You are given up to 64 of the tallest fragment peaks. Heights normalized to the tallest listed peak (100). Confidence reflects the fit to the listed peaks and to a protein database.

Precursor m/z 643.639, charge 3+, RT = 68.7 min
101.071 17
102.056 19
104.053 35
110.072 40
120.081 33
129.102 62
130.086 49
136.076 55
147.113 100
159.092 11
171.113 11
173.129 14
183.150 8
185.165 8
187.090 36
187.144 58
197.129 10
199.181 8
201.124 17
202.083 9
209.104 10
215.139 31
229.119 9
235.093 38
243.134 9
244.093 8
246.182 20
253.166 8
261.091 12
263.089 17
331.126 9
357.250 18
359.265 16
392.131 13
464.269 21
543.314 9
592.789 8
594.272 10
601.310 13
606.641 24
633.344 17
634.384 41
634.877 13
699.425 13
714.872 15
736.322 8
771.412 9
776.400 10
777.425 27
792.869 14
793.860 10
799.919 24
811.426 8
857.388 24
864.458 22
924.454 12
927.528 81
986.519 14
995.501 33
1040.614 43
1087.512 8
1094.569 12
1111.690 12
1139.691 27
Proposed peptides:
#1 MMELSNEVMSPHGEPIK | 0.99
Modified residues: none | Monoisotopic mass: 1927.8842 Da | Matched intensity: 36% | Bonds covered: 9 of 16 | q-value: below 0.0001 | Protein match: Guanylate cyclase soluble subunit alpha-1 (Gucy1a1, Q9ERL9) | Location: 556-572 | Observed mass: 1927.895 Da
Explained peaks: 102.056 [imm. E], 104.053 [imm. M], 110.072 [imm. H], 129.102 [y1-H2O], 130.086 [y1-NH3], 147.113 [y1], 235.093 [a2], 263.089 [b2], 331.126 [internal SNE], 357.250 [y3], 392.131 [b3], 543.314 [y5], 777.425 [y7], 864.458 [y8], 995.501 [y9], 1094.569 [y10]

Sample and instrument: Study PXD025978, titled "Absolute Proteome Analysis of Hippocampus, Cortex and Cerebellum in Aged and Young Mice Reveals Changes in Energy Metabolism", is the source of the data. The sample under study is from Mus musculus. Recorded for this sample: strain: C57BL/10J; extract: SDS lysate, MED FASP LysC and trypsin digest. The digestion used trypsin. Note that the data were acquired on Q Exactive HF with HCD fragmentation.